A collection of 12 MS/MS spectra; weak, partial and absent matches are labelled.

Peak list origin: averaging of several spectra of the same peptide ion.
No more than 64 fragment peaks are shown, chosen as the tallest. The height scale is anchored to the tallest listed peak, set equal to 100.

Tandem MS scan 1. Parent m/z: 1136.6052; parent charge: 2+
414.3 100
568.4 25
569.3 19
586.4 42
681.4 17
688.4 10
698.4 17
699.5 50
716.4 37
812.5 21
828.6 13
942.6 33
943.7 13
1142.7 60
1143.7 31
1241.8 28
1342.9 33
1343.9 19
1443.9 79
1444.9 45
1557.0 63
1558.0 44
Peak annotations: y4 414.3; y6 586.4; y7 699.5; y8 828.6; y9 942.6; y11 1142.7; y12 1241.8; y13 1342.9; y14 1443.9; y15 1557.0; b7 716.4; y6-H2O 568.4; y7-H2O 681.4; b7-H2O 698.4; b8-NH3 812.5; a7 688.4; y9+i 943.7; y11+i 1143.7; y13+i 1343.9; y14+i 1444.9; y15+i 1558.0
Peptide: ANSESNIITTVTVNEIATPGLK
Conf.: very likely, 90%

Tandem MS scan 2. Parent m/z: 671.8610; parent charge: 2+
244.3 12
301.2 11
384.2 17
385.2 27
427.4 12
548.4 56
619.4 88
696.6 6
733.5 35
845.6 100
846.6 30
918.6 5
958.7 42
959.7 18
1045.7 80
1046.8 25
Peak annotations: y6 548.4; y7 619.4; y9 845.6; y10 958.7; y11 1045.7; b3 385.2; a6 696.6; y3-H2O or y7-H2O(2+) 301.2; y9+i 846.6; y10+i 959.7; y11+i 1046.8
Peptide: C(cam)HSLIIATGATAK
Conf.: very likely, 90%

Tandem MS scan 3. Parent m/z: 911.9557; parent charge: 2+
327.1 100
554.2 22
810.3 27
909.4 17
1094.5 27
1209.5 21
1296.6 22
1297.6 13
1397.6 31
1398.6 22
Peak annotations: y6 554.2; y9 810.3; y10 909.4; y13 1094.5; y14 1209.5; y15 1296.6; y16 1397.6; b4 327.1; y15+i 1297.6; y16+i 1398.6
Peptide: (ac)-AAAAVTSN(deam)GGAVAANGPAPGR
Conf.: very likely, 90%

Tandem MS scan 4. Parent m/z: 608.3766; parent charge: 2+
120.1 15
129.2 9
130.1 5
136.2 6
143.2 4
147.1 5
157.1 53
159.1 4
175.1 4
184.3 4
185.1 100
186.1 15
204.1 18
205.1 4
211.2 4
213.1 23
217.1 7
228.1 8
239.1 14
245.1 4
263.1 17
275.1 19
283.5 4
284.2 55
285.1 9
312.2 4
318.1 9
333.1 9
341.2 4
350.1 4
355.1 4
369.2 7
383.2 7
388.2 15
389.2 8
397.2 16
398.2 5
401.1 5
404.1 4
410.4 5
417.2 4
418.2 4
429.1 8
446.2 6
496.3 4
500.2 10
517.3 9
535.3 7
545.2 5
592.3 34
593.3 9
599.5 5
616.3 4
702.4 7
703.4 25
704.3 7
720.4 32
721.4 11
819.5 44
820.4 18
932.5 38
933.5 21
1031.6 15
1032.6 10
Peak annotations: y1 147.1; y2 204.1; y3 275.1; y4 388.2; y5 535.3; y6 592.3; y7 720.4; y8 819.5; y8(2+) 410.4; y9 932.5; y10 1031.6; b2 185.1; b3 284.2; b4 397.2; b5 496.3; y1-H2O 129.2; y5-H2O 517.3; y7-H2O 702.4; y7-NH3 703.4; a2 157.1; a4 369.2; prec-H2O(2+) 599.5; immonium F 120.1; b4+i 398.2; y6+i 593.3; y7-NH3+i 704.3; y7+i 721.4; y8+i 820.4; y9+i 933.5; y10+i 1032.6
Peptide: ALVLVQGFLAGK
Conf.: near certain, 99%

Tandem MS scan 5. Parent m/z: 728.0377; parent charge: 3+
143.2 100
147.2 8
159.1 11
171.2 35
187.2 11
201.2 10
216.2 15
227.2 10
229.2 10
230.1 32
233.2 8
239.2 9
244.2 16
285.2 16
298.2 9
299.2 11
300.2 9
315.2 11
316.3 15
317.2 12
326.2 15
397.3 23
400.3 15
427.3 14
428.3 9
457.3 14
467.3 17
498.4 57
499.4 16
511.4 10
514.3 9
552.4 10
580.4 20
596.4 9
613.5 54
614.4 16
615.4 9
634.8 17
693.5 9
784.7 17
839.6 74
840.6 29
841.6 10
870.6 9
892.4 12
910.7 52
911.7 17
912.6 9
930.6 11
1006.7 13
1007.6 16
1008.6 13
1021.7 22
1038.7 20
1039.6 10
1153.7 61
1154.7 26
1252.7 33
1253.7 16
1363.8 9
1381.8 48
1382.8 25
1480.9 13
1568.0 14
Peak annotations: y1 147.2; y3 397.3; y4 498.4; y5 613.5; y7 839.6; y8 910.7; y9 1038.7; y10 1153.7; y11 1252.7; y12 1381.8; y13 1480.9; y14 1568.0; y14(2+) 784.7; y16(2+) 892.4; y18(2+) 1006.7; b2 171.2; b3 285.2; b4 400.3; b9 930.6; y5-NH3 596.4; y9-NH3 1021.7; y12-H2O 1363.8; a2 143.2; y4+i 499.4; y5+i 614.4; y7+i 840.6; y8+i 911.7; y9+i 1039.6; y10+i 1154.7; y11+i 1253.7; y12+i 1382.8
Peptide: AVNDSQSVEVDQAILDTHIK
Conf.: near certain, 99%

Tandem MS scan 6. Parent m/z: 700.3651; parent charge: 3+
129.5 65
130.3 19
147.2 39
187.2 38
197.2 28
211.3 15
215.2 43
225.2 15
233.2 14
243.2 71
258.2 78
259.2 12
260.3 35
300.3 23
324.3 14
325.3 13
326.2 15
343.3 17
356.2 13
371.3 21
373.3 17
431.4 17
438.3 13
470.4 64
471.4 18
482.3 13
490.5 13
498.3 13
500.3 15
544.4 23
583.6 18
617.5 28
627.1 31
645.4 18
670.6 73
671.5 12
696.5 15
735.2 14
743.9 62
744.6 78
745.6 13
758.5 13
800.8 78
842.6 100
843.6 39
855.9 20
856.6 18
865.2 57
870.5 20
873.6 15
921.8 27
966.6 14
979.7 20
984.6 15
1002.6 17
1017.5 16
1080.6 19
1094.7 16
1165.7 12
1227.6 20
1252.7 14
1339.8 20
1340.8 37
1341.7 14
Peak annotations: y1 147.2; y2 260.3; y3(2+) 187.2; y4 470.4; y5 617.5; y6 745.6; y7 842.6; y8 979.7; y9 1094.7; y10 1165.7; y10(2+) 583.6; y11 1252.7; y11(2+) 627.1; y12 1339.8; y12(2+) 670.6; y13(2+) 743.9; y14(2+) 800.8; y15(2+) 865.2; y16(2+) 921.8; b3 258.2; b4 371.3; b5 500.3; y2-NH3 243.2; b5-H2O 482.3; a4 343.3; y3 or y6(2+) 373.3; y8(2+) or y13-H2O(3+) 490.5; y4+i 471.4; y7+i 843.6
Peptide: AGELELFSSADHPQFPLIK
Conf.: near certain, 99%

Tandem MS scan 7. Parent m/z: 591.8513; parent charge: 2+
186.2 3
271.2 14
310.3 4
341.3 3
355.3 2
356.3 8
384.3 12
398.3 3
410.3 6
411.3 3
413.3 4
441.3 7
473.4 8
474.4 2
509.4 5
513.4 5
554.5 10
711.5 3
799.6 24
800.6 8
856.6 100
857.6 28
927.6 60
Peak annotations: y5 473.4; y9 799.6; y10 856.6; y11 927.6; b5 384.3; b7 554.5; y2-NH3 271.2; y6-NH3 513.4; y8-NH3 711.5; b4-NH3 310.3; a5 356.3; y5+i 474.4; y9+i 800.6; y10+i 857.6
Peptide: AALAGAVVGAGGLR
Conf.: very likely, 90%

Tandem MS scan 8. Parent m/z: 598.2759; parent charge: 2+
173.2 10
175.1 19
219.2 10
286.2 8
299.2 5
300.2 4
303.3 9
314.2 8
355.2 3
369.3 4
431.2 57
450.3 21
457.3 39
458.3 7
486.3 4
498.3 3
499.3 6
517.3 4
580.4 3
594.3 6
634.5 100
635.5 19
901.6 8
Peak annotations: y1 175.1; y2 303.3; y3 450.3; y5 634.5; y2-NH3 286.2; b4-H2O 431.2; y5+i 635.5
Peptide: DDMSILAM(ox)QR
Conf.: very likely, 90%
From protein: Polyamine oxidase 1 (MPAO1, O64411)
Position in protein: 164-173

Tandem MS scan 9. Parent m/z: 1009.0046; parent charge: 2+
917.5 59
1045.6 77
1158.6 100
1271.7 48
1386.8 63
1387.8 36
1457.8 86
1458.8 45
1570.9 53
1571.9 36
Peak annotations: y8 917.5; y9 1045.6; y10 1158.6; y11 1271.7; y12 1386.8; y13 1457.8; y14 1570.9; y12+i 1387.8; y13+i 1458.8; y14+i 1571.9
Peptide: AM(ox)EVLADILQNSNLDQAR
Conf.: very likely, 90%

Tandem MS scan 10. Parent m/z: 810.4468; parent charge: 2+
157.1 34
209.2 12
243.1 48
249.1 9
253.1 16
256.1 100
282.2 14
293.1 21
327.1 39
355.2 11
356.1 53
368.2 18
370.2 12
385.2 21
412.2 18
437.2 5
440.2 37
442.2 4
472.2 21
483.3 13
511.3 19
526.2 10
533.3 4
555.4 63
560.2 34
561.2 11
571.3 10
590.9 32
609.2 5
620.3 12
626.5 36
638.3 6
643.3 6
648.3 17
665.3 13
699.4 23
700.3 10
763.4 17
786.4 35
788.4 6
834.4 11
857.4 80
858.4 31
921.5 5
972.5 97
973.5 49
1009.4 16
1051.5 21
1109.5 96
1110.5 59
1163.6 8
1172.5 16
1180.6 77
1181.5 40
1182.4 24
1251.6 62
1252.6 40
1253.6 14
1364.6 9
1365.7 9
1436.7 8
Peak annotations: y3 385.2; y4 472.2; y5 571.3; y7 699.4; y8 786.4; y9 857.4; y10 972.5; y11 1109.5; y11(2+) 555.4; y12 1180.6; y12(2+) 590.9; y13 1251.6; y13(2+) 626.5; y14 1364.6; b3 256.1; b5 440.2; b6 511.3; b7 648.3; b8 763.4; b9 834.4; b10 921.5; y3-NH3 368.2; y12-NH3 1163.6; b14-H2O(2+) 609.2; a5 412.2; a6 483.3; a7 620.3; a2 or y1-H2O 157.1; y7+i 700.3; y9+i 858.4; y10+i 973.5; y11+i 1110.5; y12+i 1181.5; y13+i 1252.6; y14+i 1365.7
Peptide: ALALAAHDASGAVSPIR
Conf.: near certain, 99%

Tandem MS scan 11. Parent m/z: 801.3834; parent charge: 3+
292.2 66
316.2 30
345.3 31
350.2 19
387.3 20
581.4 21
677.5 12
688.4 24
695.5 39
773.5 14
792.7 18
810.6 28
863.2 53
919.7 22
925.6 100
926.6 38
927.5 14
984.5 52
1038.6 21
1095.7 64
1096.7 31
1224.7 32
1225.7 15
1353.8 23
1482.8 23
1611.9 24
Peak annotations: y3 345.3; y6 695.5; y7 810.6; y8 925.6; y9 1038.6; y10 1095.7; y11 1224.7; y12 1353.8; y12(2+) 677.5; y13 1482.8; y14 1611.9; y15(2+) 863.2; y16(2+) 919.7; b3 292.2; y7-H2O 792.7; b8-H2O 773.5; y8+i 926.6; y10+i 1096.7; y11+i 1225.7
Peptide: AGYADSLIEEEEGLN(deam)DHNVVVK
Conf.: likely, 75%
Other possibilities: AGYADSLIEEEEGLNDHN(deam)VVVK - long shot, 25%
The fragments leave the site open.

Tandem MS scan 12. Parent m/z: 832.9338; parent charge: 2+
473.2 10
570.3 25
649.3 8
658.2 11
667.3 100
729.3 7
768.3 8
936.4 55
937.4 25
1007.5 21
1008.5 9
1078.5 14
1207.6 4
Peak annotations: y5 473.2; y6 570.3; y7 667.3; y8 768.3; y10 936.4; y11 1007.5; y12 1078.5; b8 658.2; b9 729.3; y7-H2O 649.3; y10+i 937.4; y11+i 1008.5
Peptide: ASSAAAQAAPATPPPATGK
Conf.: very likely, 90%
From protein: ATP synthase subunit beta, mitochondrial (ATPB, P19023)
Position in protein: 48-66

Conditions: The material is from Zea mays. Fragmentation by HCD. Fragment tolerance: 0.5 m/z.